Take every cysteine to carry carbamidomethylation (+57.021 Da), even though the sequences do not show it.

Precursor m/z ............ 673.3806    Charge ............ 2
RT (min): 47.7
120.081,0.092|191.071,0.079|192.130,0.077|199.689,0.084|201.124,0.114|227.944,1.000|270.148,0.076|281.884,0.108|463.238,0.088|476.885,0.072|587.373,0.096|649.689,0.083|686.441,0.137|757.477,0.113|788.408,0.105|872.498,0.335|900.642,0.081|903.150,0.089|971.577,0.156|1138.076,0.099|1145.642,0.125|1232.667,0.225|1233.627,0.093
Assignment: ISSSVDAVLLWR [confident]
Modified residues: none
Elemental formula: C61H100N16O18
Calculated monoisotopic mass: 1344.7402 Da
Share of listed intensity explained: 39%
Backbone bonds with an ion: 7 of 11
From protein: Microsomal triglyceride transfer protein large subunit (MTTP, G5AP62)
Residues: 59-70
Neutral mass: 1344.747 Da
Annotated peaks: 201.124 -> b2; 270.148 -> b3-H2O; 587.373 -> y4; 686.441 -> y5; 757.477 -> y6; 872.498 -> y7; 971.577 -> y8; 1145.642 -> y10; 1232.667 -> y11

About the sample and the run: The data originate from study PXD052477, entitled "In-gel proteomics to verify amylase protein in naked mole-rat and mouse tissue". The study covers Mus musculus and Heterocephalus glaber. The protease here was trypsin. Acquisition details: instrument Orbitrap Exploris 480, fragmentation HCD.